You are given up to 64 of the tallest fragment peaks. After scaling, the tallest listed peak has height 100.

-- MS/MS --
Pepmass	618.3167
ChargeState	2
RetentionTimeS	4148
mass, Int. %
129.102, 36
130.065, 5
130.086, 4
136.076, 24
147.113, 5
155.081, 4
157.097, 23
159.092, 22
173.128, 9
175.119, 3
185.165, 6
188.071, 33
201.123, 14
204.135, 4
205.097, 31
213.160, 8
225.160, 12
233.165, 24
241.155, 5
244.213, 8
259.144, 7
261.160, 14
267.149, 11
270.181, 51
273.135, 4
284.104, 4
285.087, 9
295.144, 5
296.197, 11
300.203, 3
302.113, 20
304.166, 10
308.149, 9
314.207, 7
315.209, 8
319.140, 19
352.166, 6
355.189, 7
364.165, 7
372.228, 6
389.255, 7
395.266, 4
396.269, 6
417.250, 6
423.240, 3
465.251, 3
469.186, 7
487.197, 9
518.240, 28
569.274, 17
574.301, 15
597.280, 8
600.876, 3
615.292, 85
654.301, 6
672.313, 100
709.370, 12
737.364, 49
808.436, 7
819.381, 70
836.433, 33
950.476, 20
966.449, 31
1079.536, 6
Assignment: GVLFFGPPGC[+57.0215]GK
Posterior probability: 99%
Alternatives: none in contention
PTMs: carbamidomethylation on C10
Monoisotopic mass: 1234.6169 Da
Error: +1.6 ppm
Matched intensity: 57%
Source protein: Cdc48-like protein, putative (EHI_176970, C4LY22)
Protein's organism: Entamoeba histolytica
Measured neutral mass: 1234.619 Da
Explained peaks: 129.102 a2 | 130.086 y1-NH3 | 147.113 y1 | 155.081 internal GP | 157.097 b2 | 185.165 internal VL-CO | 204.135 y2 | 205.097 internal FG | 213.160 internal VL | 233.165 internal LF-CO | 261.160 internal LF | 267.149 internal FF-CO | 270.181 b3 | 295.144 internal FF | 308.149 y6++ | 352.166 internal FFG | 364.165 y3 | 389.255 a4 | 417.250 b4 | 465.251 internal LFFG | 469.186 internal PPGC[+57.0215]G | 518.240 y5 | 615.292 y6 | 672.313 y7 | 819.381 y8 | 966.449 y9 | 1079.536 y10

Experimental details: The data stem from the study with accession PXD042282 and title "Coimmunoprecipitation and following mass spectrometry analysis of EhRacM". The biological source of the sample is Entamoeba histolytica HM-1:IMSS. Recorded for this sample: strain: HM-1:IMSS; material: trophozoites; genotype: HA-EhRacM overexpression; treatment: DSP crosslinking; medium: BIS medium; extract: anti-HA co-immunoprecipitation eluate. Proteins were digested with trypsin. Source instrument: Orbitrap Fusion Lumos.